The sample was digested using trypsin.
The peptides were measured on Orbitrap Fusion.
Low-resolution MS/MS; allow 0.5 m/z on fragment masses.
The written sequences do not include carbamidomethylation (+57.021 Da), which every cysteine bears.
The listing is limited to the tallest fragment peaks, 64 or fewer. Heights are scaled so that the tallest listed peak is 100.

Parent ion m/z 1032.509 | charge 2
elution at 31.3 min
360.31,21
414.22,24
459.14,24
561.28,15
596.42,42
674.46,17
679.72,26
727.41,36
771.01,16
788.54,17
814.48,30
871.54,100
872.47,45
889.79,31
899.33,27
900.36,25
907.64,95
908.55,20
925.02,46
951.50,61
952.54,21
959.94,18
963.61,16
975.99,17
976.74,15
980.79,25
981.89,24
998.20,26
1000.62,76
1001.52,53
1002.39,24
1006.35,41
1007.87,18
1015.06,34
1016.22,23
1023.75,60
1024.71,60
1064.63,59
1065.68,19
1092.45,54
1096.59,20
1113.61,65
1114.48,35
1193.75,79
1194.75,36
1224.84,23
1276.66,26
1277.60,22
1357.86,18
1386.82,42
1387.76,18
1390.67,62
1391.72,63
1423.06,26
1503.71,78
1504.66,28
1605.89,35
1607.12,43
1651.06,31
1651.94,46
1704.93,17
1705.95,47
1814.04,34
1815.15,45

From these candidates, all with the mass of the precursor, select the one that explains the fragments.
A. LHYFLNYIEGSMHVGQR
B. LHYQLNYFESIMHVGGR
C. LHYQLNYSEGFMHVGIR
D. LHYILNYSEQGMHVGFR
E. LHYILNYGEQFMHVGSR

The answer is A. Totals of matched b and y ions: 24 for A, 5 for B, 6 for C, 6 for D and 5 for E.

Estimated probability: 99%
Peak identities: 871.54 [y8], 907.64 [y15^2+], 1193.75 [b9], 1503.71 [y13], 1000.62 [y9], 1113.61 [y10], 1391.72 [y12 M+1], 1390.67 [y12], 951.50 [b7], 1023.75 [precursor-18^2+], 1064.63 [b8], 1001.52 [y9 M+1], 1815.15 [y15 M+1], 872.47 [y8 M+1], 596.42 [y5], 1194.75 [b9 M+1], 727.41 [y6], 1605.89 [b13], 1114.48 [y10 M+1], 1814.04 [y15], 1651.06 [y14], 814.48 [y7], 1504.66 [y13 M+1], 1276.66 [y11], 414.22 [b3], 1277.60 [y11 M+1], 952.54 [b7 M+1], 360.31 [y3], 1096.59 [y10-17], 1065.68 [b8 M+1], 975.99 [y16^2+], 1704.93 [b14], 674.46 [b5], 788.54 [b6], 561.28 [b4]